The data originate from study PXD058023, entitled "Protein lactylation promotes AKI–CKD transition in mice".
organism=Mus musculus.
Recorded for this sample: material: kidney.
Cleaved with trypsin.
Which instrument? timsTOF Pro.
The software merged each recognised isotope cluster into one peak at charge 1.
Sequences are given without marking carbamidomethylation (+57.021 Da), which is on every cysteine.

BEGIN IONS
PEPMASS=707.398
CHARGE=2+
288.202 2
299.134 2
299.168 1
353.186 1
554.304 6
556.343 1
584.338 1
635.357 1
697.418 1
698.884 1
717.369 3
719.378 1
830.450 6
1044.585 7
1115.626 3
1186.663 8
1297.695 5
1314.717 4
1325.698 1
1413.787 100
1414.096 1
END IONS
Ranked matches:
1. VQAAK[+86.0368]LYHELR, 0.90
Mods: hydroxyisobutyrylation on K5
Cleavages seen: 8 of 10
Source protein: Mannosyl-oligosaccharide glucosidase (Mogs, Q80UM7)
Taxon: Mus musculus
Stretches of unproven order: H8-E9, L10-R11
Marked peaks: 288.202 is y2 | 299.168 is b3 | 353.186 is b4-NH3 | 554.304 is y4 | 556.343 is a5 | 584.338 is b5 | 697.418 is b6 | 698.884 is precursor-NH3^2+ | 717.369 is y5 | 830.450 is y6 | 1044.585 is y7 | 1115.626 is y8 | 1186.663 is y9 | 1297.695 is y10-NH3 | 1314.717 is y10 | 1413.787 is precursor